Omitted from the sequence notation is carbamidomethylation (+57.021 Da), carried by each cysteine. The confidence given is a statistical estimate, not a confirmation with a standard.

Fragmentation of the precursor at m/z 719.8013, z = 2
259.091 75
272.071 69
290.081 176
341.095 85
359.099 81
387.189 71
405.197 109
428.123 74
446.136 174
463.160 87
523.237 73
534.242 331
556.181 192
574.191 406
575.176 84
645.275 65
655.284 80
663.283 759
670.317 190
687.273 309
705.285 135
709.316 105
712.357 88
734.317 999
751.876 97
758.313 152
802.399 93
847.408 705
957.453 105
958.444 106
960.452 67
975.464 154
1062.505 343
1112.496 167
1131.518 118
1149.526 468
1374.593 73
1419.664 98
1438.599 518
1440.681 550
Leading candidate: ECSSQLAEEEEK (99%)
PTMs: only the fixed ones; Elemental formula: C56H91N15O27S; Calculated mass: 1437.5930 Da; Precursor mass error: -3.4 ppm; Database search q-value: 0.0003; Organism: Mus musculus; Cleavage: one end was not made by the enzyme; Order taken from the database: E10-K12
Assignments:
259.091 75 internal-EE
272.071 69 b2-H2O
290.081 176 b2
341.095 85 n/a
359.099 81 b3-H2O
387.189 71 y3-H2O
405.197 109 y3
428.123 74 n/a
446.136 174 b4-H2O
463.160 87 internal-CSSQ
523.237 73 y9-NH3 2+
534.242 331 y4
556.181 192 n/a
574.191 406 b5-H2O
575.176 84 b5-NH3
645.275 65 y5-H2O
655.284 80 y11 2+
663.283 759 y5
670.317 190 n/a
687.273 309 b6-H2O
705.285 135 b6
709.316 105 n/a
712.357 88 n/a
734.317 999 y6
751.876 97 n/a
758.313 152 b7-H2O
802.399 93 n/a
847.408 705 y7
957.453 105 y8-H2O
958.444 106 y8-NH3
960.452 67 n/a
975.464 154 y8
1062.505 343 y9
1112.496 167 n/a
1131.518 118 y10-H2O
1149.526 468 y10
1374.593 73 n/a
1419.664 98 n/a
1438.599 518 prec
1440.681 550 n/a

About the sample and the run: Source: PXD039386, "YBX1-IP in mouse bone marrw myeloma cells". The sample under study is from Mus musculus. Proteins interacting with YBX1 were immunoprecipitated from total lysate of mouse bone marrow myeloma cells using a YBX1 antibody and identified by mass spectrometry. Experimental condition: material: bone marrow myeloma cells; treatment: immunoprecipitation with anti-YBX1 antibody; extract: YBX1 immunoprecipitate, in-gel trypsin digest. The protein sample was treated with trypsin for digestion. The fragmentation method was CID, and the measurements were made on Q Exactive HF.